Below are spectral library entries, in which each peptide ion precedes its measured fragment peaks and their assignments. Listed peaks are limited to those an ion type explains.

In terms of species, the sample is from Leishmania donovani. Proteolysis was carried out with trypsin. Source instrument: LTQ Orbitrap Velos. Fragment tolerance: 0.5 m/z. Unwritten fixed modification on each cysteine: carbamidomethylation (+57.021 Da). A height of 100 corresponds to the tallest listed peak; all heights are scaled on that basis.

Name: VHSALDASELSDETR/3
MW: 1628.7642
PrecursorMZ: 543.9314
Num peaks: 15
175.14 11 y1
276.20 10 y2
395.16 11 b4
405.19 13 y3
446.73 8 b9-H2O²⁺
502.32 10 y4-H2O
512.59 11 b10²⁺
520.26 36 y4
607.28 100 y5
694.39 18 b7
702.39 15 y6-H2O
720.33 41 y6
763.44 6 b8-H2O
781.42 7 b8
910.46 46 b9
Reliability: high